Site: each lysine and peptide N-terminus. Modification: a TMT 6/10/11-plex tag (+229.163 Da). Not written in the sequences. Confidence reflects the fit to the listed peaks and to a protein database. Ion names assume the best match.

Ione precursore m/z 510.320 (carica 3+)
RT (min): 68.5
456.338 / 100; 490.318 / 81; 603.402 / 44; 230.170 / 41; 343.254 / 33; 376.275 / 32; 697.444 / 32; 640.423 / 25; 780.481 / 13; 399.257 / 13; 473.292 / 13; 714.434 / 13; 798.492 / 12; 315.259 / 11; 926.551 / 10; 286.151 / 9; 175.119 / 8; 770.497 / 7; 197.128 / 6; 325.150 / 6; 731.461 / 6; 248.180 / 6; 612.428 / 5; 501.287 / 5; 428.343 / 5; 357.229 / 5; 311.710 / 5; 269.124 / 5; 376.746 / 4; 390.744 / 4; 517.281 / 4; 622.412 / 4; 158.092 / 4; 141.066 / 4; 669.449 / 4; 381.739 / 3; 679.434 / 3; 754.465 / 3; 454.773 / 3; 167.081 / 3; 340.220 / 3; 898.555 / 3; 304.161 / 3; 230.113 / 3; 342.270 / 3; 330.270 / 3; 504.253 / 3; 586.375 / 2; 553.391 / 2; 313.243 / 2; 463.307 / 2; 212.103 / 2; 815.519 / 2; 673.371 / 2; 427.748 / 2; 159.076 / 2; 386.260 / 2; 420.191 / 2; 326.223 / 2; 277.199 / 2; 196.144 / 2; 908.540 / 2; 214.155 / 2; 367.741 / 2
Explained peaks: 376.28: y(1)+ +K, 490.32: y(2)+ +N, 603.40: y(3)+ +L, 731.46: y(4)+ +Q, 343.25: b(1)+ +I, 456.34: b(2)+ +L, 553.39: b(3)+ +P, 640.42: b(4)+ +S, 697.44: b(5)+ +G, 798.49: b(6)+ +T, 926.55: b(7)+ +Q, 473.29: y(2)-NH3+, 586.38: y(3)-NH3+, 714.43: y(4)-NH3+, 622.41: b(4)-H2O+, 679.43: b(5)-H2O+, 780.48: b(6)-H2O+, 908.54: b(7)-H2O+, 315.26: a(1)+, 428.34: a(2)+, 612.43: a(4)+, 669.45: a(5)+, 770.50: a(6)+, 898.56: a(7)+, 141.07: internal GT-H2O, 159.08: internal GT, 212.10: internal TQ-H2O, 230.11: internal TQ, 230.17: whole tag
Sequences that fit:
#1 ILPSGTQLNK (confidence 0.99)
Modified residues: only the fixed ones; Elemental formula: C63[13C]8H123N15[15N]2O19; Theoretical neutral mass: 1527.9390 Da; Backbone bonds with an ion: 9 of 9; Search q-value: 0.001; Precursor neutral mass: 1527.938 Da

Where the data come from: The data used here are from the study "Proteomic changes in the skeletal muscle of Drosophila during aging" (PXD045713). Organism: Drosophila melanogaster. The sample: run type: fraction series; strain: w1118; material: thorax (skeletal muscle), male; mixed conditions: age 1 week and 8 weeks; fraction: 9. The proteins were cleaved with trypsin. Instrument and fragmentation method: Orbitrap Fusion, HCD.